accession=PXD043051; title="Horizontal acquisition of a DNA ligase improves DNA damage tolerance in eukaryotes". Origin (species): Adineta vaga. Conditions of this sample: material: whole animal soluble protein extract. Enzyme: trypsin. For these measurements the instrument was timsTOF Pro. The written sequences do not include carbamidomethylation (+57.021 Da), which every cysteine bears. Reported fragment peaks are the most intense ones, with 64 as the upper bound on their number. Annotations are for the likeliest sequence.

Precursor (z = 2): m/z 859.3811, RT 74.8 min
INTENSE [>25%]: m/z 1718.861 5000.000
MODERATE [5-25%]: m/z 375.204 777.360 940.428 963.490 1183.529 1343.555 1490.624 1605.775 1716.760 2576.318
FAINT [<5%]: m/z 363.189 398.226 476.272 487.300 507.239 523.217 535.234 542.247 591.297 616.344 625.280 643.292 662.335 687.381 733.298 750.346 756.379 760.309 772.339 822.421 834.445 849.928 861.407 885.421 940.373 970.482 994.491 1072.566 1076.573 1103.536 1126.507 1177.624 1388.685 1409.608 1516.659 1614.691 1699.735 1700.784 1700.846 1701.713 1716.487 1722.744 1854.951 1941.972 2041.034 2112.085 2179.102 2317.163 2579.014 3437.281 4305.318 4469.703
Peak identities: y3 (363.189), y4 (476.272), y5 (591.297), y6 (662.335), y7 (777.360), y8 (940.428), y9 (1126.507), y10 (1183.529), y11 (1343.555), y12 (1490.624), b3 (375.204), b4 (535.234), a4 (507.239)
Sequence: NLFCGWYDADLSEK
Match probability: 99%
PTMs: only the fixed ones; Monoisotopic mass: 1716.7454 Da; Explained intensity: 21%; Neutral mass: 1716.748 Da